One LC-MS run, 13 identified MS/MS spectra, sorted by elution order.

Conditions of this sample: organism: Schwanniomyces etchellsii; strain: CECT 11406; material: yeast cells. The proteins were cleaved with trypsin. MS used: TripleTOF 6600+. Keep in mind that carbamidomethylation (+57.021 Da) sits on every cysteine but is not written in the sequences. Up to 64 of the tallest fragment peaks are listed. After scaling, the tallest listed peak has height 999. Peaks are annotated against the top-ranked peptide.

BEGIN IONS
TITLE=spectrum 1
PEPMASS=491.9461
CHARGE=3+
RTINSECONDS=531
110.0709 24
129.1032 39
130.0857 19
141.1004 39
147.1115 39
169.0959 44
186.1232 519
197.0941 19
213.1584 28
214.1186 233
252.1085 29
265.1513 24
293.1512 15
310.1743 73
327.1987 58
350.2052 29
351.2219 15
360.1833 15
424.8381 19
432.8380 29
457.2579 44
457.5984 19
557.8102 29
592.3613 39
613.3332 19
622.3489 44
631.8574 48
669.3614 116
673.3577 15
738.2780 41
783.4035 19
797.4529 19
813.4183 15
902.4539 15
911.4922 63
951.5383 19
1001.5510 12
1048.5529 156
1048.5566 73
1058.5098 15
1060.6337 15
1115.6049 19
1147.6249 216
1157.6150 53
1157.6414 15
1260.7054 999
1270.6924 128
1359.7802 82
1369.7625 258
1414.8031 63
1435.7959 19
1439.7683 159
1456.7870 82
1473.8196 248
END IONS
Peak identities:
ion	m/z
y1	147.1115
y2	310.1743
y5	669.3614
y6	797.4529
y7	911.4922
y8	1048.5566
y9	1147.6249
y10	1260.7054
y11	1359.7802
b2	214.1186
b3	327.1987
y1-H2O	129.1032
y1-NH3	130.0857
y2-NH3	293.1512
y10-NH3²⁺	622.3489
b2-NH3	197.0941
a2	186.1232
precursor	1473.8196
internal VI	213.1584
internal HN	252.1085
Imm-H	110.0709
Rank 1: NVIVHNKPYVYK (very strong, 99%)
Formula: C70H108N18O17
Monoisotopic mass: 1472.8140 Da
Matched intensity: 66%
Backbone bonds with an ion: 9 of 11

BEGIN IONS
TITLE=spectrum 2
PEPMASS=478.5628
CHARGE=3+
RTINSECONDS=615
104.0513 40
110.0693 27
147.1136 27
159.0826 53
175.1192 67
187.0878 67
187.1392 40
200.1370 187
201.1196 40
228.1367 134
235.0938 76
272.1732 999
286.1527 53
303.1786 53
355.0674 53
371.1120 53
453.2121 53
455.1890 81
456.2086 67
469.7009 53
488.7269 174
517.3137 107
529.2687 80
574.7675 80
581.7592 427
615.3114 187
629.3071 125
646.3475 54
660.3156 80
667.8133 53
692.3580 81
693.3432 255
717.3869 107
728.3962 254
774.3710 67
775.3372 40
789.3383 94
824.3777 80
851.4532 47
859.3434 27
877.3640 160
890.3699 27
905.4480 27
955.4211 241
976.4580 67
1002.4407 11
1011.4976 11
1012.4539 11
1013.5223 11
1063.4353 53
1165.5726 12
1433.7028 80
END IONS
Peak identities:
ion	m/z
y1	175.1192
y2	272.1732
y5	529.2687
y6	660.3156
y7	775.3372
y10²⁺	574.7675
y11²⁺	667.8133
b2	286.1527
b6	774.3710
b7²⁺	453.2121
b8	976.4580
b8²⁺	488.7269
b10²⁺	581.7592
Imm-M	104.0513
Imm-H	110.0693
Rank 1: VWHHVDMAADPR (very strong, 99%)
Formula: C63H92N20O17S
Monoisotopic mass: 1432.6670 Da
Matched intensity: 43%
Backbone bonds with an ion: 8 of 11

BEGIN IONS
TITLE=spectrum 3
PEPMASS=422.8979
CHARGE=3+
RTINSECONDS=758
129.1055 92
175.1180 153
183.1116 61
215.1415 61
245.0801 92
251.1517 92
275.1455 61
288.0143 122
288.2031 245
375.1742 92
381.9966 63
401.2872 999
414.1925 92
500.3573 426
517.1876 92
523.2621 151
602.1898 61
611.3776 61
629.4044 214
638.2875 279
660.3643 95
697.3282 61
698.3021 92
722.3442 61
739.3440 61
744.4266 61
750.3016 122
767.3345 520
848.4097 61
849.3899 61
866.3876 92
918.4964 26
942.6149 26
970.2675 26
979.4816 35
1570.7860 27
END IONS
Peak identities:
ion	m/z
y1	175.1180
y2	288.2031
y3	401.2872
y4	500.3573
y5	629.4044
y6	744.4266
b2	251.1517
b5	523.2621
b6	638.2875
b7	767.3345
b8	866.3876
b9	979.4816
y5-H2O	611.3776
b7-NH3	750.3016
b8-NH3	849.3899
Rank 1: LHSNADEVLIR (very strong, 99%)
Formula: C54H91N17O18
Monoisotopic mass: 1265.6728 Da
Matched intensity: 71%
Backbone bonds with an ion: 7 of 10

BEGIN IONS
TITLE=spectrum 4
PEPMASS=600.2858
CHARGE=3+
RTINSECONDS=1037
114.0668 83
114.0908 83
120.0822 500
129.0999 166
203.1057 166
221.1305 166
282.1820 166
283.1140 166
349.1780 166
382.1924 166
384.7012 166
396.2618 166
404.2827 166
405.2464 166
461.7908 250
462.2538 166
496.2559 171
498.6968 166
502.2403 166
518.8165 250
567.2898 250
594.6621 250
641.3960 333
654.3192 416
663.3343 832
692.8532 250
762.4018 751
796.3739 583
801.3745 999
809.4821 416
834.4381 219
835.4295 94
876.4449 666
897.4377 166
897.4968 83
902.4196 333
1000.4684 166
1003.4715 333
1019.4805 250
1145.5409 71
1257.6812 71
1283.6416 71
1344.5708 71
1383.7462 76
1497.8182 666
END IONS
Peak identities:
ion	m/z
y5	654.3192
y6	801.3745
y7	902.4196
y8	1003.4715
y8²⁺	502.2403
b8	796.3739
b9	897.4377
b11	1145.5409
Imm-F	120.0822
Rank 1: GSLHCIGATTFSEYQK (strong, 90%)
Formula: C78H119N21O26S
Monoisotopic mass: 1797.8356 Da
Matched intensity: 30%
Backbone bonds with an ion: 4 of 15

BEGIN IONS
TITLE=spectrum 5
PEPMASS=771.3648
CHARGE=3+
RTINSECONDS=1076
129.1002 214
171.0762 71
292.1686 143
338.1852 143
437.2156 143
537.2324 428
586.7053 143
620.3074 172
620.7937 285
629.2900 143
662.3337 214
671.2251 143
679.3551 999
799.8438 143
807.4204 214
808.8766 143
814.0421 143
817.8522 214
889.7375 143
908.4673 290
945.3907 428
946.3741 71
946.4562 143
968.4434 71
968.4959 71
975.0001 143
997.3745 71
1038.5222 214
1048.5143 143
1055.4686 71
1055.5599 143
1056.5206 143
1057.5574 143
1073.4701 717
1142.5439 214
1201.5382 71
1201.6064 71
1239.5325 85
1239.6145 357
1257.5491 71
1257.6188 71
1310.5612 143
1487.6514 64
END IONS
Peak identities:
ion	m/z
y2	338.1852
y5	679.3551
y6	807.4204
y7	908.4673
y9	1142.5439
y10	1239.6145
y10²⁺	620.3074
b2	292.1686
b8	945.3907
b9	1073.4701
b9²⁺	537.2324
b11	1257.5491
b11²⁺	629.2900
y5-NH3	662.3337
y8-NH3	1038.5222
b9-H2O	1055.4686
b11-H2O	1239.5325
b13-H2O	1487.6514
Rank 1: KYGHNETDQPSFTQPLMYR (very strong, 99%)
Formula: C102H150N28O32S
Monoisotopic mass: 2311.0692 Da
Matched intensity: 60%
Backbone bonds with an ion: 9 of 18

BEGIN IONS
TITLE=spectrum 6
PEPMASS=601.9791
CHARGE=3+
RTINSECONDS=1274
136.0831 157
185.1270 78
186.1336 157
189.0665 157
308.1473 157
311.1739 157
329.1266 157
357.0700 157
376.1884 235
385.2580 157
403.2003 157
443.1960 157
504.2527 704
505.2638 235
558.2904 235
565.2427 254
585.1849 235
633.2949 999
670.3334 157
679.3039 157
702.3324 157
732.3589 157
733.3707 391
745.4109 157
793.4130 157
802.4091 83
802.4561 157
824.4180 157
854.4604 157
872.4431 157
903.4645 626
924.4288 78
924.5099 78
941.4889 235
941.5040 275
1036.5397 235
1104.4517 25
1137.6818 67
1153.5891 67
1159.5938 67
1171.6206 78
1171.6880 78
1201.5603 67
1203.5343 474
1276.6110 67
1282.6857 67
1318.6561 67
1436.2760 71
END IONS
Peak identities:
ion	m/z
y4	376.1884
y6	504.2527
y7	633.2949
y8	732.3589
y12	1159.5938
b2	185.1270
b6	558.2904
b9	872.4431
b12	1171.6206
y7-H2O²⁺	308.1473
b13-H2O	1282.6857
Rank 1: LATANSSVQSLVEGAGGSR (strong, 90%)
Formula: C73H126N24O29
Monoisotopic mass: 1802.9123 Da
Matched intensity: 32%
Backbone bonds with an ion: 8 of 18

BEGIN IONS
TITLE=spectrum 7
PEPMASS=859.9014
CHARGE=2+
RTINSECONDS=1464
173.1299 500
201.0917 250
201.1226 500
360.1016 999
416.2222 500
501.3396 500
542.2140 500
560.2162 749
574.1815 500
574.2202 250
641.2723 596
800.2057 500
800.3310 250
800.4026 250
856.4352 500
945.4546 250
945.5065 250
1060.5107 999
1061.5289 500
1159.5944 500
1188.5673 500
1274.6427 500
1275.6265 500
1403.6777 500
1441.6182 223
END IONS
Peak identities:
ion	m/z
y4	501.3396
y8	945.5065
y9	1060.5107
y10	1159.5944
y12	1403.6777
b2	201.1226
b5	560.2162
y7-H2O	856.4352
b5-H2O	542.2140
b6-H2O	641.2723
b13-H2O	1441.6182
a2	173.1299
internal DED	360.1016
Rank 1: SLDEDVDAEEDQILK (strong, 90%)
Formula: C71H115N17O32
Monoisotopic mass: 1717.7894 Da
Matched intensity: 61%
Backbone bonds with an ion: 6 of 14

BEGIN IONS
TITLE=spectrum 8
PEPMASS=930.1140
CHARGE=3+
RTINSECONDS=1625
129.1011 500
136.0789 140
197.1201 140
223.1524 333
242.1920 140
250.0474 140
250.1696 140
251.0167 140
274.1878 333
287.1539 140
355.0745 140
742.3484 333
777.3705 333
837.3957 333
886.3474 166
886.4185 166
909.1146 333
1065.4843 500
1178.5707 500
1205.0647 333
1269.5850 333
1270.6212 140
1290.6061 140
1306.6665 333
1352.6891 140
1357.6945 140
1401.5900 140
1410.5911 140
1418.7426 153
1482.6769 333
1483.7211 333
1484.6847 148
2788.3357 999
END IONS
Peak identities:
ion	m/z
y2	274.1878
y6	777.3705
y12	1482.6769
y19²⁺	1205.0647
y20²⁺	1269.5850
b8	1065.4843
b9	1178.5707
b10	1306.6665
a2	223.1524
precursor	2788.3357
Rank 1: HIEFFNNYLKPGM(ox)QLYVECDVR (strong, 90%)
Formula: C126H186N32O36S2
Monoisotopic mass: 2787.3149 Da
Matched intensity: 49%
Backbone bonds with an ion: 7 of 21

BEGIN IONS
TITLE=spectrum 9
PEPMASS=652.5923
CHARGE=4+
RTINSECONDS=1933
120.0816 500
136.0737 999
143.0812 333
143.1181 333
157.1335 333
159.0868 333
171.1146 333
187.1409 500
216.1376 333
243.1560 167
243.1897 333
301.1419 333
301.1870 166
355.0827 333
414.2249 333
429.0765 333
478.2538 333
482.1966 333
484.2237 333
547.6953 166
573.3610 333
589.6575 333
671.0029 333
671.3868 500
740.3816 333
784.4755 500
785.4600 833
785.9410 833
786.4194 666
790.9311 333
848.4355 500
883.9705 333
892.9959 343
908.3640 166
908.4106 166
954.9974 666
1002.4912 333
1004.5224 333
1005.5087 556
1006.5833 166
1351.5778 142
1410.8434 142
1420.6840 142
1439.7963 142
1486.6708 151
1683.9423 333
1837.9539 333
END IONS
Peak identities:
ion	m/z
y14²⁺	790.9311
y15²⁺	848.4355
y16²⁺	883.9705
y17	1837.9539
y18²⁺	954.9974
y19²⁺	1004.5224
Rank 1: VSNIWVAAADNQIDVVKQHLDSGK (strong, 90%)
Formula: C114H183N33O37
Monoisotopic mass: 2606.3453 Da
Matched intensity: 15%
Backbone bonds with an ion: 6 of 23

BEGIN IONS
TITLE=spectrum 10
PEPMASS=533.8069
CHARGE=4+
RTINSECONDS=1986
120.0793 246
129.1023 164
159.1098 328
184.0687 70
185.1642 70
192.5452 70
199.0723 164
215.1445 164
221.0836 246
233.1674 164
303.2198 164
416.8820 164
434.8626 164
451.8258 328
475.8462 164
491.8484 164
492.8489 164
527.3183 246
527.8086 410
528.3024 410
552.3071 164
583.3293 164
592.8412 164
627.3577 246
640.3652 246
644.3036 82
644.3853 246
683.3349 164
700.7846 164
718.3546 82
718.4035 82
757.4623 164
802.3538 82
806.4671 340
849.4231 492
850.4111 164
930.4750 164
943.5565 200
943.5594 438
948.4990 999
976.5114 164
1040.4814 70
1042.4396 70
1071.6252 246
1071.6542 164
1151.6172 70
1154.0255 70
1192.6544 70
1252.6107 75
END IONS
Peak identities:
ion	m/z
y2	303.2198
y5	644.3853
y6	757.4623
y8	943.5594
y9	1071.6252
b7	849.4231
b8	948.4990
y5-NH3	627.3577
y9-H2O²⁺	527.3183
y9-NH3²⁺	527.8086
b8-H2O	930.4750
Imm-F	120.0793
Rank 1: LTFKETEVIQSVINNLKR (strong, 90%)
Formula: C95H162N26O29
Monoisotopic mass: 2131.2001 Da
Matched intensity: 41%
Backbone bonds with an ion: 7 of 17

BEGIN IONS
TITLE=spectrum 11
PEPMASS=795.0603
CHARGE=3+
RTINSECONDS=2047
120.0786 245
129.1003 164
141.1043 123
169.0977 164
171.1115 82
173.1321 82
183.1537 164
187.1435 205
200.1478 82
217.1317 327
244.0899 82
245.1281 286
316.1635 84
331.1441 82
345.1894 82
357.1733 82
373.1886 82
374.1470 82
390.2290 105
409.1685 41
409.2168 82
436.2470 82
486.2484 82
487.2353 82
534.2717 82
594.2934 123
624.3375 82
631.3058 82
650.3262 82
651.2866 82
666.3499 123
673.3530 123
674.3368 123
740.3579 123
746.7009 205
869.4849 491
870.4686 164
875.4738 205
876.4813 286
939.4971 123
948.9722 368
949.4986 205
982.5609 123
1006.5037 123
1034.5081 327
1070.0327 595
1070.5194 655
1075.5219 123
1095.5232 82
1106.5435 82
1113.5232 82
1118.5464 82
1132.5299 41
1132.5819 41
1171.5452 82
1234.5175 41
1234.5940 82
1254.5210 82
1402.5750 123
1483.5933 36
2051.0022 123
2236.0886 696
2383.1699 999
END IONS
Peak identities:
ion	m/z
y10	1234.5940
y16²⁺	948.9722
y18²⁺	1034.5081
y19²⁺	1070.0327
y20	2236.0886
y20²⁺	1118.5464
b2	245.1281
b3	316.1635
b4	373.1886
b5	487.2353
y18-NH3	2051.0022
b8-H2O	740.3579
b11-NH3	1132.5299
a2	217.1317
a4	345.1894
precursor	2383.1699
Imm-F	120.0786
Rank 1: FPAGNGTLYDLEFLVNDEGRR (strong, 90%)
Formula: C106H159N29O34
Monoisotopic mass: 2382.1604 Da
Matched intensity: 43%
Backbone bonds with an ion: 6 of 20

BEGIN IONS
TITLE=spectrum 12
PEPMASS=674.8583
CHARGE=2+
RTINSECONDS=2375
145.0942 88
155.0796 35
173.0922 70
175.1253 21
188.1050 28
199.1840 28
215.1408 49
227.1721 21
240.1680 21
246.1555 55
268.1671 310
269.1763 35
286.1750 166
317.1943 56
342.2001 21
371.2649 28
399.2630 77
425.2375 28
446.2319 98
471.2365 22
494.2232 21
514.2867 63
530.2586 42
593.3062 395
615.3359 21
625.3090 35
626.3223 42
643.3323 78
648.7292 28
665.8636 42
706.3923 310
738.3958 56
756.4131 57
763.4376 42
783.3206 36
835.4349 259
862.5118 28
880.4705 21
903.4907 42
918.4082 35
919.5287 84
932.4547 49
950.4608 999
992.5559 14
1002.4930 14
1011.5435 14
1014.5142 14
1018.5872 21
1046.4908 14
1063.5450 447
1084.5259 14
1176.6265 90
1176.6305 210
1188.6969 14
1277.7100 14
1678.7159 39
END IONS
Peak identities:
ion	m/z
y2	246.1555
y3	317.1943
y4	446.2319
y5	593.3062
y6	706.3923
y7	835.4349
y8	950.4608
y9	1063.5450
y10	1176.6265
b2	173.0922
b3	286.1750
b4	399.2630
b5	514.2867
b6	643.3323
b7	756.4131
b8	903.4907
y8-H2O	932.4547
b2-H2O	155.0796
b3-H2O	268.1671
b7-H2O	738.3958
b9-H2O	1014.5142
a4	371.2649
a6	615.3359
precursor-H2O²⁺	665.8636
internal TL	215.1408
Rank 1: ATLLDEIFEAAR (very strong, 99%)
Formula: C60H97N15O20
Monoisotopic mass: 1347.7034 Da
Matched intensity: 78%
Backbone bonds with an ion: 9 of 11

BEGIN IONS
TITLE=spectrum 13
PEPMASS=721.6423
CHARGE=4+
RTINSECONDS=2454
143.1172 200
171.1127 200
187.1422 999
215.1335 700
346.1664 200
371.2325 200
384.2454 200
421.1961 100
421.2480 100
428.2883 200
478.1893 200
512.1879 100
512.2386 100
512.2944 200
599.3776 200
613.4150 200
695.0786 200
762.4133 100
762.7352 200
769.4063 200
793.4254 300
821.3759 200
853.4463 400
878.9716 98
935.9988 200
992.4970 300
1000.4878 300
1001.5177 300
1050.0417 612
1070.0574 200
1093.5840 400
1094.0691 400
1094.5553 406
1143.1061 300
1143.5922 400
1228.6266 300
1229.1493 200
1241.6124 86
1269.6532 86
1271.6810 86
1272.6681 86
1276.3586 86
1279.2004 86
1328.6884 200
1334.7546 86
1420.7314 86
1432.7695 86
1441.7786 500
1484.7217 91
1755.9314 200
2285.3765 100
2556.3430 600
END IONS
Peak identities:
ion	m/z
y10	1271.6810
y11	1328.6884
y13²⁺	793.4254
y15	1755.9314
y16²⁺	935.9988
y18²⁺	1050.0417
y20²⁺	1143.1061
y23	2556.3430
b6	599.3776
y23-H2O²⁺	1269.6532
a2	187.1422
internal IEK	371.2325
Rank 1: TLITGIVSVEDGIEKGFNELINHKEK (strong, 90%)
Formula: C128H211N33O42
Monoisotopic mass: 2882.5389 Da
Matched intensity: 32%
Backbone bonds with an ion: 8 of 25